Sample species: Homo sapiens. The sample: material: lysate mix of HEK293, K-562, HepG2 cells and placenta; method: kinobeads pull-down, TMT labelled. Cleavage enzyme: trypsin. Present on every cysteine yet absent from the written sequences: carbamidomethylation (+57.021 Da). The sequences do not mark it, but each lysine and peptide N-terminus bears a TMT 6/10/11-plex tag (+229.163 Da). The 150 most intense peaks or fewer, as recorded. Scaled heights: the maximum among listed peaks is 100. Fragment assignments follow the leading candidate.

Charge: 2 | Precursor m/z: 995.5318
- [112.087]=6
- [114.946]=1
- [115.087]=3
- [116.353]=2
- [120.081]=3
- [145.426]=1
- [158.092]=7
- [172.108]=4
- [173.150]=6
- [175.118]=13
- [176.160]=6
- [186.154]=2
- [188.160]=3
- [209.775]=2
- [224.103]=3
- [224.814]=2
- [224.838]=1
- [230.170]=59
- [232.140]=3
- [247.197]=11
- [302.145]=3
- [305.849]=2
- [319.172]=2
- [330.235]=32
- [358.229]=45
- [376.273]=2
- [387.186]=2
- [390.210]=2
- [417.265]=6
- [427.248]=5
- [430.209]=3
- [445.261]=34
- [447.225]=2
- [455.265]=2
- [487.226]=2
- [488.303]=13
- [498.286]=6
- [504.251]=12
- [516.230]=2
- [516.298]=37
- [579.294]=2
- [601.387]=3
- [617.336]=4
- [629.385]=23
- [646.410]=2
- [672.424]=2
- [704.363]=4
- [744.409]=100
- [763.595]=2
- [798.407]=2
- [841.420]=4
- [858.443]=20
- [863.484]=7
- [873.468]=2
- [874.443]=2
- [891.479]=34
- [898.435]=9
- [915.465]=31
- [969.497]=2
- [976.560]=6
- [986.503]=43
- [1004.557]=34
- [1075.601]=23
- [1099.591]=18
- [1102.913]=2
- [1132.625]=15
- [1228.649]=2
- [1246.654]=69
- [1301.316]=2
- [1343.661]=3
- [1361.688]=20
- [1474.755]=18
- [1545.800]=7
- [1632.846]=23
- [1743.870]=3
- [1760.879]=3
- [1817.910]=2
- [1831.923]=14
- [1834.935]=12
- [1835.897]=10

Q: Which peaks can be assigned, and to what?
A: {"175.118": "y1", "232.140": "y2", "319.172": "y3", "390.210": "y4", "504.251": "y6", "617.336": "y7", "704.363": "y8", "858.443": "y10", "915.465": "y11", "986.503": "y12", "1099.591": "y13", "1246.654": "y14", "1361.688": "y15", "1474.755": "y16", "1545.800": "y17", "1632.846": "y18", "358.229": "b1", "445.261": "b2", "516.298": "b3", "629.385": "b4", "744.409": "b5", "891.479": "b6", "1004.557": "b7", "1075.601": "b8", "1132.625": "b9", "158.092": "y1-NH3", "302.145": "y3-NH3", "430.209": "y5-NH3", "487.226": "y6-NH3", "841.420": "y10-NH3", "898.435": "y11-NH3", "1228.649": "y14-H2O", "1343.661": "y15-H2O", "427.248": "b2-H2O", "498.286": "b3-H2O", "873.468": "b6-H2O", "874.443": "b6-NH3", "330.235": "a1", "417.265": "a2", "488.303": "a3", "601.387": "a4", "863.484": "a6", "976.560": "a7", "387.186": "internal SALD", "447.225": "internal ALDF", "112.087": "imm(R-NH3)", "120.081": "imm(F)", "230.170": "cleaved tag"}

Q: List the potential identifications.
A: QSALDFLAGPGSLGGASGR [very strong]

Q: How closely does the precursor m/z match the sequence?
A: Computed m/z 995.5314, giving +0.4 ppm error.

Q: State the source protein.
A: Cyclin-G-associated kinase (GAK, O14976), residues 5 to 23.

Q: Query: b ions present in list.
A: b1, b2, b3, b4, b5, b6, b7, b8 and b9.